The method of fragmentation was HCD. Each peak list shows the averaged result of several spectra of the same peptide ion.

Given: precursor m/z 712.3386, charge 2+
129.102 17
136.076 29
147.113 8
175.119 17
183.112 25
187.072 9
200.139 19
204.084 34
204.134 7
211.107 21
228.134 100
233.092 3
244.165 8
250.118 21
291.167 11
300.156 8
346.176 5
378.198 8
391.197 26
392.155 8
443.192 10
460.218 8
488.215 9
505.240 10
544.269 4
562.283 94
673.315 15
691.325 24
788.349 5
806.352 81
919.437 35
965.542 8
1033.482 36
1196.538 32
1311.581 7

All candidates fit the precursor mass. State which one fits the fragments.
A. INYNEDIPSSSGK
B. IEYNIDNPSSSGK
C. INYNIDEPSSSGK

C
The matched b and y ions number 12 for A, 5 for B and 14 for C.

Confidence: 99%
Peak annotations: y1 147.113 | y2 204.134 | y3 291.167 | y4 378.198 | y6 562.283 | y7 691.325 | y8 806.352 | y9 919.437 | y9 2+ 460.218 | y10 1033.482 | y11 1196.538 | b2 228.134 | b3 391.197 | b4 505.240 | y1-H2O 129.102 | y6-H2O 544.269 | y7-H2O 673.315 | b2-NH3 211.107 | b4-NH3 488.215 | a2 200.139 | int NYN 392.155 | imm Y 136.076